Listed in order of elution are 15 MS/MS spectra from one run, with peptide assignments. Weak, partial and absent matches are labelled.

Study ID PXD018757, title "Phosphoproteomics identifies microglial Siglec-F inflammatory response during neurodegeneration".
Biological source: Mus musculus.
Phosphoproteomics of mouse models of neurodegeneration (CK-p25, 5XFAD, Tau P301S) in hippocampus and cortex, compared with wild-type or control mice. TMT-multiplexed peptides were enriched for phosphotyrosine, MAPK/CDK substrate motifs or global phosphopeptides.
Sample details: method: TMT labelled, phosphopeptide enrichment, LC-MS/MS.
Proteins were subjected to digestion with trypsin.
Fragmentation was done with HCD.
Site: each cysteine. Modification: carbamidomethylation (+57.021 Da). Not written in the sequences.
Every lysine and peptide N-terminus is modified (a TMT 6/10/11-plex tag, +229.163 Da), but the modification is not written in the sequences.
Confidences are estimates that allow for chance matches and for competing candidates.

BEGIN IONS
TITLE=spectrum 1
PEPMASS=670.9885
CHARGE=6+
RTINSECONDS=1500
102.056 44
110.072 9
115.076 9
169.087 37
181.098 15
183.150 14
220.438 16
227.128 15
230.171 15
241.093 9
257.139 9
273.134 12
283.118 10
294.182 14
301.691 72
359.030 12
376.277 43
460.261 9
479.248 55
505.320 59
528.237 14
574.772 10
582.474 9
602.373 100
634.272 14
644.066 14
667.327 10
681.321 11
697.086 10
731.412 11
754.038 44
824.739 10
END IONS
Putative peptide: TEEERT[Phospho]PNHDGGKHTEPNETT[Phospho]PLTEPEK
Estimated confidence: 30%
Other possibilities: TEEERT[Phospho]PNHDGGKHT[Phospho]EPNETTPLTEPEK 10%; TEEERT[Phospho]PNHDGGKHTEPNETTPLT[Phospho]EPEK 10%; TEEERT[Phospho]PNHDGGKHTEPNET[Phospho]TPLTEPEK 5%
The peaks do not settle the modification site.
Ions assigned (best match):
102.06,Imm-E
110.07,Imm-H
230.17,intact tag
301.69,y3(2+)
376.28,y1
460.26,b2
479.25,b6-98(2+)
505.32,y2
528.24,b6(2+)
602.37,y3
667.33,int. PLTEPE
731.41,y4

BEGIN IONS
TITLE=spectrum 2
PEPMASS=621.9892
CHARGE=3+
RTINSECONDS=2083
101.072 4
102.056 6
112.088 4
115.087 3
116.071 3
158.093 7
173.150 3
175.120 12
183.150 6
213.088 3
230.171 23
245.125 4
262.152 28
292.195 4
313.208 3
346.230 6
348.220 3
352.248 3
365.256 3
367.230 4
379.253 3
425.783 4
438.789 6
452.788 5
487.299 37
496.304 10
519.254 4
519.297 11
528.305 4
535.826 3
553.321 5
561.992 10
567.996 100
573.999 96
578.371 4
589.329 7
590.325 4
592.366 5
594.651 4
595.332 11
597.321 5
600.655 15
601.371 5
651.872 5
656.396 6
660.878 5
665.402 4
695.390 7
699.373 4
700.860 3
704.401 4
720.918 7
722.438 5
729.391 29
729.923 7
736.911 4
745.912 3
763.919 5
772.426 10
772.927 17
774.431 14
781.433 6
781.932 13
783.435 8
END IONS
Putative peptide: M[Oxidation]SKFS[Phospho]PIQESR
Estimated confidence: 90%
Other possibilities: M[Oxidation]S[Phospho]KFSPIQESR 5%
The peaks do not settle the modification site.
Ions assigned (best match):
101.07,Imm-Q
102.06,Imm-E
112.09,Imm-R-17
158.09,y1-17
175.12,y1
230.17,intact tag
245.13,y2-17
262.15,y2
519.25,y4
519.30,b5-98(2+)
589.33,precursor-98(3+)
600.66,precursor-64(3+)
651.87,y9-98(2+)
695.39,y10-98(2+)
700.86,y9(2+)
729.39,y6

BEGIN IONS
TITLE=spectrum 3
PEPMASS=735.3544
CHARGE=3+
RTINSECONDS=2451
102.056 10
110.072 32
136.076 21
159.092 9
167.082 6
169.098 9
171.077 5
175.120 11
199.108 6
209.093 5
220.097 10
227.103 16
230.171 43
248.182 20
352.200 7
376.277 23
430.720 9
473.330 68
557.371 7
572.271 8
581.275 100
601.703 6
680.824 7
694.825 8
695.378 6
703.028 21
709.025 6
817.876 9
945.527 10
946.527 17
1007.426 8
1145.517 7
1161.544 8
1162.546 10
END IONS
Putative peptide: SREEEWDPEYT[Phospho]PK
Estimated confidence: 90%
Ions assigned:
102.06,Imm-E
136.08,Imm-Y
159.09,Imm-W
199.11,int. PE-28
209.09,int. PE-18
227.10,int. PE
230.17,intact tag
376.28,y1
430.72,b5(2+)
473.33,y2
572.27,b7-18(2+)
581.28,b7(2+)
945.53,y6-98
1161.54,b7
1162.55,b7 iso1

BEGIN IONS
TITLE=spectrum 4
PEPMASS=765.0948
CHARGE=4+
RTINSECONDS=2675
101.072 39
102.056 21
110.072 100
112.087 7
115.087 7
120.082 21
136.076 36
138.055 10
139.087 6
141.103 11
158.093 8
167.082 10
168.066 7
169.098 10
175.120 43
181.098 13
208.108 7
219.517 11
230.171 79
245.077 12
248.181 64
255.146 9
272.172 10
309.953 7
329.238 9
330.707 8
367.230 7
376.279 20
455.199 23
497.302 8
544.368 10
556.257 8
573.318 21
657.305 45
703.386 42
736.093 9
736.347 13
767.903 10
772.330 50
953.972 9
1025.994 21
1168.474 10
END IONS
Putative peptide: VCFKVS[Phospho]EDEQEDSGHDTMSYR
Estimated confidence: 98%
Ions assigned:
101.07,Imm-Q
102.06,Imm-E
110.07,Imm-H
112.09,Imm-R-17
120.08,Imm-F
136.08,Imm-Y
158.09,y1-17
175.12,y1
230.17,intact tag
245.08,int. ED
329.24,b1
455.20,y7(2+)
497.30,b4(2+)
556.26,y4
657.31,y5
703.39,b8-98(2+)
767.90,b9-98(2+)
772.33,y6
953.97,b12-98(2+)
1025.99,b14-98(2+)
1168.47,y10

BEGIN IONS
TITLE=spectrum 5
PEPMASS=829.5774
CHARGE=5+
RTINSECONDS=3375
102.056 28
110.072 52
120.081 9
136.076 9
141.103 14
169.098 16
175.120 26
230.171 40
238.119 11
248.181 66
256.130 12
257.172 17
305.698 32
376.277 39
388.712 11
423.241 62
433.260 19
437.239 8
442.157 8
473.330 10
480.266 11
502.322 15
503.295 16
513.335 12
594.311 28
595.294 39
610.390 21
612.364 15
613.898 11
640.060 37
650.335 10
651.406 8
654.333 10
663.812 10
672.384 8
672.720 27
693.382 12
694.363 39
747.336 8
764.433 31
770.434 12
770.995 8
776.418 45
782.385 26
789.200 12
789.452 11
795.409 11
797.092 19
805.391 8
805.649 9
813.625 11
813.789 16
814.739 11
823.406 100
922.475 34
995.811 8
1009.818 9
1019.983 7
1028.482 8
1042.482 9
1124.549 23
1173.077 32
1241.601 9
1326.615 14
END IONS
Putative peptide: YSDVEVPAS[Phospho]VTGHSFASDGDSGTCSPLRHS[Phospho]FQK
Estimated confidence: 20%
Other possibilities: YSDVEVPASVTGHSFASDGDSGTCS[Phospho]PLRHS[Phospho]FQK 20%; YSDVEVPASVTGHS[Phospho]FASDGDSGTCSPLRHS[Phospho]FQK 10%; YSDVEVPASVT[Phospho]GHSFASDGDSGTCSPLRHS[Phospho]FQK 5%
The peaks do not settle the modification site.
Ions assigned (best match):
102.06,Imm-E
110.07,Imm-H
120.08,Imm-F
136.08,Imm-Y
230.17,intact tag
376.28,y1
480.27,b2
595.29,b3
612.36,y8-98(2+)
651.41,y3
694.36,b4
795.41,a5
805.39,b5-18
823.41,b5
922.48,b6

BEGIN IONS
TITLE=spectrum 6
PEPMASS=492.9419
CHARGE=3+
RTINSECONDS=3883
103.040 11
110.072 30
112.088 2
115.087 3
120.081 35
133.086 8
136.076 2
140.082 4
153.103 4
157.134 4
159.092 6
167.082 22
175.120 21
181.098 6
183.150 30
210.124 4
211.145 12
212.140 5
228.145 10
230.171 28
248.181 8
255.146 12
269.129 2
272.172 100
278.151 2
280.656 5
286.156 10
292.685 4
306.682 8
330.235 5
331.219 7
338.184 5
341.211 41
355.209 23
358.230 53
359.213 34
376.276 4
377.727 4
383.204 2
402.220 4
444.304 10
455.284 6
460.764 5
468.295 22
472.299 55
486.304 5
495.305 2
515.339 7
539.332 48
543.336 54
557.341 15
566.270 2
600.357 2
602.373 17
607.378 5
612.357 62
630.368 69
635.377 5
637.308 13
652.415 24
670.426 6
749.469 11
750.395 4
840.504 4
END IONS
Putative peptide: ELASPLALT[Phospho]PR
Estimated confidence: 99%
Ions assigned:
112.09,Imm-R-17
175.12,y1
183.15,int. PL-28
211.15,int. PL
230.17,intact tag
255.15,y2-17
272.17,y2
331.22,a1
355.21,y3-98
359.21,b1
444.30,a2
468.30,y4-98
472.30,b2
515.34,a3
539.33,y5-98
543.34,b3
566.27,y4
602.37,a4
612.36,b4-18
630.37,b4
637.31,y5
652.42,y6-98
749.47,y7-98
750.40,y6
840.50,b6

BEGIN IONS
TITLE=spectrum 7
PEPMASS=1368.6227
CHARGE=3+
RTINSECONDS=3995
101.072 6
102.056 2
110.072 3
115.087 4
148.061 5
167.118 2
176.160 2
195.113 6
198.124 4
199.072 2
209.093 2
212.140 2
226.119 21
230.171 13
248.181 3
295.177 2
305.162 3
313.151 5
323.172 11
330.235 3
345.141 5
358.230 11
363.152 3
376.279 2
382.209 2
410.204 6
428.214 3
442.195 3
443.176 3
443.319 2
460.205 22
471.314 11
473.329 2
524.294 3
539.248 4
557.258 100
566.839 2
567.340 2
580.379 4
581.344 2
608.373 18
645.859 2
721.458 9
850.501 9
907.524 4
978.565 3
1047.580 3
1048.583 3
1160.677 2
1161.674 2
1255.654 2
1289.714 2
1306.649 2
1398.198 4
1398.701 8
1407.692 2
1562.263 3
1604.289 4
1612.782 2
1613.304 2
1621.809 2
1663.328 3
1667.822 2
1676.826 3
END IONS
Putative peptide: QLHIEGAS[Phospho]LELSDDDTESKTS[Phospho]DVNDTQPPQSE
Estimated confidence: 20%
Other possibilities: QLHIEGAS[Phospho]LELS[Phospho]DDDTESKTSDVNDTQPPQSE 15%; QLHIEGAS[Phospho]LELSDDDTES[Phospho]KTSDVNDTQPPQSE 15%; QLHIEGAS[Phospho]LELSDDDT[Phospho]ESKTSDVNDTQPPQSE 15%
The peaks do not settle the modification site.
Ions assigned (best match):
101.07,Imm-Q
102.06,Imm-E
110.07,Imm-H
148.06,y1
167.12,int. PP-28
195.11,int. PP
198.12,int. QP-28
226.12,int. QP
230.17,intact tag
313.15,int. PQS
323.17,int. QPP
330.24,a1
345.14,y3-18
358.23,b1
363.15,y3
410.20,int. PPQS
442.20,y4-18
443.18,y4-17
443.32,a2
460.21,y4
471.31,b2
524.29,b8-98(2+)
539.25,y5-18
557.26,y5
580.38,a3
608.37,b3
721.46,b4
850.50,b5
907.52,b6
978.57,b7
1047.58,b8-98
1048.58,b8-98 iso1
1289.71,b10-98

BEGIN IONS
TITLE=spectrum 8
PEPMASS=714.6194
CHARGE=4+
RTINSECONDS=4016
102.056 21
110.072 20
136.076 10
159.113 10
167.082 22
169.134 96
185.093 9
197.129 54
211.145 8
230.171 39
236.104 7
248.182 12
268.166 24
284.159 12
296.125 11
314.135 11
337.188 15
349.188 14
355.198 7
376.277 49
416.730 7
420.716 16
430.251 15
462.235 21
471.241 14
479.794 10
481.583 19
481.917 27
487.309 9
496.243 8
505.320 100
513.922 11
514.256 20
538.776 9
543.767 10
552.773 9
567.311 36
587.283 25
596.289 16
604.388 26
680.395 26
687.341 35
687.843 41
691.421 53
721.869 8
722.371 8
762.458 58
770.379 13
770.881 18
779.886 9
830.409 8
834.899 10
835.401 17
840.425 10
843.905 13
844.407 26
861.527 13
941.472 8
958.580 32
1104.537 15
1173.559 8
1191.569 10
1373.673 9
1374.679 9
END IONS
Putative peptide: AEHICTYSLS[Phospho]PSELPVASVEK
Estimated confidence: 95%
Ions assigned:
102.06,Imm-E
110.07,Imm-H
136.08,Imm-Y
167.08,int. PS-18
169.13,int. PV-28
185.09,int. PS
197.13,int. PV
211.15,int. LP
230.17,intact tag
268.17,int. PVA
284.16,b3(2+)
296.13,int. PSE-18
314.14,int. PSE
355.20,int. PVAS
376.28,y1
420.72,b5(2+)
430.25,b2
462.24,b6-18(2+)
471.24,b6(2+)
479.79,y7(2+)
487.31,y2-18
505.32,y2
543.77,b7-18(2+)
552.77,b7(2+)
567.31,b3
587.28,b8-18(2+)
596.29,b8(2+)
604.39,y3
680.40,b4
687.34,b10-98(2+)
687.84,b10-98(2+) iso1
691.42,y4
762.46,y5
840.43,b5
843.91,b13-98(2+)
844.41,b13-98(2+) iso1
861.53,y6
941.47,b6
958.58,y7
1104.54,b7
1173.56,b8-18
1191.57,b8
1373.67,b10-98
1374.68,b10-98 iso1

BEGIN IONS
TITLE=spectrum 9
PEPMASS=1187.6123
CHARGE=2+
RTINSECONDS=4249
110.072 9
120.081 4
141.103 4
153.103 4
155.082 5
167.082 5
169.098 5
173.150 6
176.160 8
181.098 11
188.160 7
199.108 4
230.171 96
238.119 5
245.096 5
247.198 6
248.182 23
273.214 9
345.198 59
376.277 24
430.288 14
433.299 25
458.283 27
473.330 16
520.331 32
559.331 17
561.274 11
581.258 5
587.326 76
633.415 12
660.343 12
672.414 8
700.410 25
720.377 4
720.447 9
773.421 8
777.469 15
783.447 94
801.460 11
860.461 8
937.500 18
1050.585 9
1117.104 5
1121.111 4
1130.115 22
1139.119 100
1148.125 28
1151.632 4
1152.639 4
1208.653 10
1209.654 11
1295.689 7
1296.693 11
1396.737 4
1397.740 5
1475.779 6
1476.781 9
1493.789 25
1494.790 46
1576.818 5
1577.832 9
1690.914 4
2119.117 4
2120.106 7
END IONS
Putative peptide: DLELT[Phospho]PTSGTLCGSLSGK
Estimated confidence: 98%
Ions assigned:
181.10,int. PT-18
199.11,int. PT
230.17,intact tag
345.20,b1
376.28,y1
430.29,a2
433.30,y2
458.28,b2
520.33,y3
559.33,a3
587.33,b3
633.42,y4
672.41,a4
700.41,b4
720.45,y5
777.47,y6
783.45,b5-98
937.50,y7
1050.59,y8
1151.63,y9
1152.64,y9 iso1
1208.65,y10
1209.65,y10 iso1
1295.69,y11
1296.69,y11 iso1
1396.74,y12
1397.74,y12 iso1
1475.78,y13-18
1476.78,y13-18 iso1
1493.79,y13
1576.82,y14-98

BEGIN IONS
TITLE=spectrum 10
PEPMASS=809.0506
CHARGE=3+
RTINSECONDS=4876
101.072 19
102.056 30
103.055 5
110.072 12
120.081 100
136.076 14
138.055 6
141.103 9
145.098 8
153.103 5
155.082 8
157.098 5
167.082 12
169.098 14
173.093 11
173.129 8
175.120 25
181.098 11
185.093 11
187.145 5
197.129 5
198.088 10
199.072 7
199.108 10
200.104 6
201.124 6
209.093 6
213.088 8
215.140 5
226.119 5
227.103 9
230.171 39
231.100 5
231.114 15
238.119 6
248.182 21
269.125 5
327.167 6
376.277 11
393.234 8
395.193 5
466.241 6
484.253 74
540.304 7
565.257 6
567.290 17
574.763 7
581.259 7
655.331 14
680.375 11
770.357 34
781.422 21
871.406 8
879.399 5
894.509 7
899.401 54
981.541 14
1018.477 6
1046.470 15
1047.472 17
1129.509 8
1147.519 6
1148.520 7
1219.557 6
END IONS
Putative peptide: YFDDEFTAQSITIT[Phospho]PPDR
Estimated confidence: 99%
Ions assigned:
101.07,Imm-Q
102.06,Imm-E
120.08,Imm-F
136.08,Imm-Y
145.10,int. TA-28
155.08,int. TA-18
173.09,int. TA
173.13,int. SI-28
175.12,y1
185.09,int. PD-28
187.15,int. IT-28
197.13,int. IT-18
200.10,int. AQ
201.12,int. SI
213.09,int. PD
215.14,int. IT
230.17,intact tag
393.23,b1
466.24,y4-18
484.25,y4
540.30,b2
567.29,y5-98
655.33,b3
680.38,y6-98
770.36,b4
781.42,y7-98
871.41,a5
879.40,y7
894.51,y8-98
899.40,b5
981.54,y9-98
1018.48,a6
1046.47,b6
1047.47,b6 iso1
1129.51,b7-18
1147.52,b7
1148.52,b7 iso1

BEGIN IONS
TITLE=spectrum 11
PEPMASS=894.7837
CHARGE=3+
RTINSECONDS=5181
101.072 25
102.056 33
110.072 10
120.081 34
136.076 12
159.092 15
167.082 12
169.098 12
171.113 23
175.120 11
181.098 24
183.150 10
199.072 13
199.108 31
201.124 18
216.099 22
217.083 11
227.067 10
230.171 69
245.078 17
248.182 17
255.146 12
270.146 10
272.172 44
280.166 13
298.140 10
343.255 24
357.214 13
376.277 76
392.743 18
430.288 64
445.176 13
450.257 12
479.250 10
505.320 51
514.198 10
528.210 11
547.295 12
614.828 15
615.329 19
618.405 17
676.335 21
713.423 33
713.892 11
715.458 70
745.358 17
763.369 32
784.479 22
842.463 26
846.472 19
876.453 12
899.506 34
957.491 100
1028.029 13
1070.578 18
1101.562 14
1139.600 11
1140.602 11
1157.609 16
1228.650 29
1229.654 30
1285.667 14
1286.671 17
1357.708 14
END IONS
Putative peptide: LSPWEDLSQAPTMDS[Phospho]PLEK
Estimated confidence: 99%
Ions assigned:
101.07,Imm-Q
102.06,Imm-E
159.09,Imm-W
169.10,int. AP
171.11,int. PT-28
181.10,int. PT-18
199.11,int. PT
201.12,int. LS
216.10,int. SQ
217.08,int. ED-28
227.07,int. ED-18
230.17,intact tag
245.08,int. ED
270.15,int. APT
343.26,b1
376.28,y1
392.74,y5-98(2+)
430.29,b2
445.18,int. PTMD
450.26,y6-98(2+)
505.32,y2
528.21,int. PWED
614.83,y9-98(2+)
615.33,y9-98(2+) iso1
618.41,y3
713.42,b4
715.46,y4
763.37,y11(2+)
784.48,y5-98
842.46,b5
899.51,y6-98
957.49,b6
1070.58,b7
1139.60,b8-18
1140.60,b8-18 iso1
1157.61,b8
1228.65,y9-98
1229.65,y9-98 iso1
1285.67,b9
1286.67,b9 iso1

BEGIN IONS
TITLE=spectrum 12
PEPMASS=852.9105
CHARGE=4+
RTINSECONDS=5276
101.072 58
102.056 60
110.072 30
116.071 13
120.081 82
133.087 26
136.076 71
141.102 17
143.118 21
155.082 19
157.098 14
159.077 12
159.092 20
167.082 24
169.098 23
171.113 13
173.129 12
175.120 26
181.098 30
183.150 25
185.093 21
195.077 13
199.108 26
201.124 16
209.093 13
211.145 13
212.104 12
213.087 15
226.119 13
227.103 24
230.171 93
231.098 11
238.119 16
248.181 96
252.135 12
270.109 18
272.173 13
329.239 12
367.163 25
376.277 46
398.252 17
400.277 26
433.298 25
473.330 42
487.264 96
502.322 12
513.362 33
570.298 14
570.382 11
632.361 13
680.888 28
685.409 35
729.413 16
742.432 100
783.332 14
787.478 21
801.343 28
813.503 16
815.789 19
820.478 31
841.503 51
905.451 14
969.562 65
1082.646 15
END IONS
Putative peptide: VALGDGVQLPPGDYSTT[Phospho]PGGTLFSTT[Phospho]PGGTR
Estimated confidence: 35%
Other possibilities: VALGDGVQLPPGDYSTTPGGT[Phospho]LFSTT[Phospho]PGGTR 15%; VALGDGVQLPPGDYS[Phospho]TTPGGTLFSTT[Phospho]PGGTR 10%; VALGDGVQLPPGDYST[Phospho]TPGGTLFSTT[Phospho]PGGTR 10%
The peaks do not settle the modification site.
Ions assigned (best match):
101.07,Imm-Q
120.08,Imm-F
136.08,Imm-Y
175.12,y1
212.10,int. PGG
230.17,intact tag
252.14,int. PPG
270.11,int. PGD
329.24,b1
367.16,int. PPGD
400.28,b2
487.26,y5
513.36,b3
570.30,y6-98
570.38,b4
685.41,b5
742.43,b6
813.50,a7
841.50,b7
905.45,y9-98
969.56,b8
1082.65,b9

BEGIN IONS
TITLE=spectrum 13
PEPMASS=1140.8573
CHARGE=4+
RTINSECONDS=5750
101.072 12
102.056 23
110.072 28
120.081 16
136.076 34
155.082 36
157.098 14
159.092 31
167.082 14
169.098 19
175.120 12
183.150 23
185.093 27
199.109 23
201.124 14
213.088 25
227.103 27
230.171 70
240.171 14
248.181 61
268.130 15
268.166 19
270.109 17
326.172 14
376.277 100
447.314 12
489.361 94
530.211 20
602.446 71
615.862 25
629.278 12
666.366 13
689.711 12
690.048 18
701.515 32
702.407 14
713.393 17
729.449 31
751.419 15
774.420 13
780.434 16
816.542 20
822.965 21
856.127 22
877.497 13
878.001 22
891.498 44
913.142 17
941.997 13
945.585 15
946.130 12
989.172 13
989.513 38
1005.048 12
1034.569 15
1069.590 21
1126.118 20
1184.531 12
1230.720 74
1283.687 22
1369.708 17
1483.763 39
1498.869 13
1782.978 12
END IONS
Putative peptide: FLELS[Phospho]KEDELHPELESLDGDLDPGLPSTEDVILK
Estimated confidence: 90%
Ions assigned:
102.06,Imm-E
110.07,Imm-H
120.08,Imm-F
230.17,intact tag
268.17,int. PGL
270.11,int. DPG
326.17,int. LDP
376.28,y1
489.36,y2
530.21,int. PSTED
602.45,y3
615.86,y9(2+)
629.28,int. PSTEDV
701.52,y4
816.54,y5
822.97,b10-98(2+)
891.50,b11-98(2+)
945.59,y6
1230.72,y9
1483.76,b8-17

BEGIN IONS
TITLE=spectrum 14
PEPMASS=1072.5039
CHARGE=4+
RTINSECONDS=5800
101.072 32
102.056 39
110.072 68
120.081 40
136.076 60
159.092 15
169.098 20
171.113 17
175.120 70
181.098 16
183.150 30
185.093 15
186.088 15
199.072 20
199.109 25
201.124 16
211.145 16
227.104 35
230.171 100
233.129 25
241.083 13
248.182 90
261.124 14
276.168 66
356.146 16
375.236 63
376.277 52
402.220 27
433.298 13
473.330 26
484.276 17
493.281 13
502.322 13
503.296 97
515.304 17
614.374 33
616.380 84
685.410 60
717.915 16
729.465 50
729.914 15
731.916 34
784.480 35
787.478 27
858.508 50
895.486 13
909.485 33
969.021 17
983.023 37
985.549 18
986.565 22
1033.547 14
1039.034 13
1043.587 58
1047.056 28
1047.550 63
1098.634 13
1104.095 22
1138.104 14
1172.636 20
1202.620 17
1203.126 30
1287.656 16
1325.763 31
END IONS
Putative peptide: GDIVAVNSLLNHPEEFQLS[Phospho]ESES[Phospho]DDEGQELLQVTR
Estimated confidence: 45%
Other possibilities: GDIVAVNSLLNHPEEFQLS[Phospho]ES[Phospho]ESDDEGQELLQVTR 35%; GDIVAVNSLLNHPEEFQLSES[Phospho]ES[Phospho]DDEGQELLQVTR 20%
The peaks do not settle the modification site.
Ions assigned (best match):
101.07,Imm-Q
102.06,Imm-E
110.07,Imm-H
120.08,Imm-F
171.11,int. VA
175.12,y1
186.09,int. GQ
199.11,int. PE-28
201.12,int. SL
227.10,int. PE
230.17,intact tag
276.17,y2
356.15,int. PEE
375.24,y3
402.22,b2
484.28,int. QELL
503.30,y4
515.30,b3
614.37,b4
616.38,y5
685.41,b5
729.47,y6
731.92,b12(2+)
784.48,b6
858.51,y7
909.49,b15(2+)
983.02,b16(2+)
985.55,b8
986.57,y8
1043.59,y9
1047.06,b17(2+)
1047.55,b17(2+) iso1
1098.63,b9
1138.10,b19-98(2+)
1172.64,y10
1202.62,b20-98(2+)
1203.13,b20-98(2+) iso1
1287.66,y11
1325.76,b11

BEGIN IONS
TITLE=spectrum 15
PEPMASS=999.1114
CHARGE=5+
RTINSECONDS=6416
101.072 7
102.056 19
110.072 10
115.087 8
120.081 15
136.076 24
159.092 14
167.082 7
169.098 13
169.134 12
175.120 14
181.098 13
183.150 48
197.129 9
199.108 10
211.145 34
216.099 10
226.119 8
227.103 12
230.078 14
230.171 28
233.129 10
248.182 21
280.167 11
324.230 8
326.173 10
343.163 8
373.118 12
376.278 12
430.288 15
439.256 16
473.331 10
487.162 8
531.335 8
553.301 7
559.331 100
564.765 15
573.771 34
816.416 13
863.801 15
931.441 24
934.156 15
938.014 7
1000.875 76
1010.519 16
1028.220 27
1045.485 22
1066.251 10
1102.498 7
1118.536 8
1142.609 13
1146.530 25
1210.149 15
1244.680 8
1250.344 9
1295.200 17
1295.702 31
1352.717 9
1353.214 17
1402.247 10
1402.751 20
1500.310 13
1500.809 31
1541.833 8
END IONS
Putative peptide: SLEPCDNTPIIDNIT[Phospho]PVVDGISAEKEKYDEEITSLYR
Estimated confidence: 90%
Ions assigned:
102.06,Imm-E
136.08,Imm-Y
175.12,y1
230.17,intact tag
324.23,int. PII
343.16,int. IDN
373.12,int. PCD
430.29,b2
439.26,int. PIID
487.16,int. PCDN
531.34,a3
553.30,int. PIIDN
559.33,b3
816.42,b5
863.80,y18(3+)
931.44,b6
1010.52,y8
1045.49,b7
1118.54,a8
1146.53,b8
1210.15,y16(2+)
1295.20,y18(2+)
1295.70,y18(2+) iso1
1352.72,y19(2+)
1353.21,y19(2+) iso1
1402.25,y20(2+)
1402.75,y20(2+) iso1
1500.31,y22(2+)
1500.81,y22(2+) iso1
1541.83,y23-98(2+)